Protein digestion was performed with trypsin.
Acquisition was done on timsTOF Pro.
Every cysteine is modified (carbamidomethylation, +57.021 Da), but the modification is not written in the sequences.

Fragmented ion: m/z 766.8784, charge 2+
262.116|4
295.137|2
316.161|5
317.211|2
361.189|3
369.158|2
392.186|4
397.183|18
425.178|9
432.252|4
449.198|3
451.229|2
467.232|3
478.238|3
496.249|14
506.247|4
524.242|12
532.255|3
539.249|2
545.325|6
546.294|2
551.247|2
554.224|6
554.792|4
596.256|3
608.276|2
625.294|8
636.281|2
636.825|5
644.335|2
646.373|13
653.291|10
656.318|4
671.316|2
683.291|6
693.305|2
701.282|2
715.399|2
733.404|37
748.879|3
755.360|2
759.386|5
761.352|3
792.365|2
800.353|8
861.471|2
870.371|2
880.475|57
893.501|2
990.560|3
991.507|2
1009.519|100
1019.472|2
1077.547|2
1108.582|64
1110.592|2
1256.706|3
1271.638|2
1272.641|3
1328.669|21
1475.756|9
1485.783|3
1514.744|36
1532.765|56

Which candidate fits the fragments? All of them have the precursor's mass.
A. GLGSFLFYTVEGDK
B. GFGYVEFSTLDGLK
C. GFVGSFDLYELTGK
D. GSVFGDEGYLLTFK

Answer: B (GFGYVEFSTLDGLK).

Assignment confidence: 99%
Peaks accounted for: y9 1009.519, y10 1108.582, y8 880.475, y7 733.404, y12 1328.669, a4 397.183, y9-H2O++ 496.249, y6 646.373, b5 524.242, b6 653.291, y13 1475.756, b4 425.178, a6 625.294, b7 800.353, y5 545.325, y10++ 554.792, b3 262.116, y12-NH3++ 656.318, b5-H2O 506.247, y4 432.252, int. GYVE 449.198, y11 isotope 1272.641, y11 1271.638, y9-H2O 991.507, y7-H2O 715.399, y3 317.211, int. YVEF 539.249, y10-NH3++ 546.294